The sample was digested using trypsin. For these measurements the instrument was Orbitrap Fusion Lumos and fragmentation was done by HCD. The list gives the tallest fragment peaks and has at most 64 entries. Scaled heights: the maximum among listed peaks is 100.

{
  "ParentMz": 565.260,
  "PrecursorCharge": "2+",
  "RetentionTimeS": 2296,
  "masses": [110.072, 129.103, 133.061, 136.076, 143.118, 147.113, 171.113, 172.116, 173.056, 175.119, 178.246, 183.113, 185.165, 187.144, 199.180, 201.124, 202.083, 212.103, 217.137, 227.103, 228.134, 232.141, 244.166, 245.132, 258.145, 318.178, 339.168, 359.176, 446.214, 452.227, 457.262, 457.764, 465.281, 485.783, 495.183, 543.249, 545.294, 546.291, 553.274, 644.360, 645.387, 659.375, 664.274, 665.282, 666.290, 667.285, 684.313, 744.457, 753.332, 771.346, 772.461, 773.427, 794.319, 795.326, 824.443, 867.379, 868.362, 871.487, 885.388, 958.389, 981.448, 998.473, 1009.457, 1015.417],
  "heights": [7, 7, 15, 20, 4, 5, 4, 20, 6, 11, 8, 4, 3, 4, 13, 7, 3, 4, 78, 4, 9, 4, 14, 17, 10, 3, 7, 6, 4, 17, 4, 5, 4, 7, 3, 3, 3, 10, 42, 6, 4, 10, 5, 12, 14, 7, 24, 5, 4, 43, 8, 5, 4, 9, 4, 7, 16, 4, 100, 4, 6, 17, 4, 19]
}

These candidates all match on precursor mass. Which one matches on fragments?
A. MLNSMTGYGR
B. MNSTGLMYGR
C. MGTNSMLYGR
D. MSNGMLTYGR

A, MLNSMTGYGR. For the b and y ions, the match counts are 10 for A, 3 for B, 3 for C and 3 for D.

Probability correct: 99%
Ions assigned:
136.076  imm(Y)
175.119  y1+
202.083  internal-NS
217.137  a2+
228.134  internal-LN
232.141  y2+
245.132  b2+
359.176  b3+
452.227  y4+
553.274  y5+
667.285  y6-NH3+
684.313  y6+
753.332  y7-H2O+
771.346  y7+
867.379  y8-H2O+
868.362  y8-NH3+
885.388  y8+
981.448  y9-NH3+
998.473  y9+
Looks chimeric with: EVQILVEGNK (2+, m/z 564.82): y1+ 147.113, y3+ 318.178, y5+ 546.291, y6+ 659.375, y7+ 772.461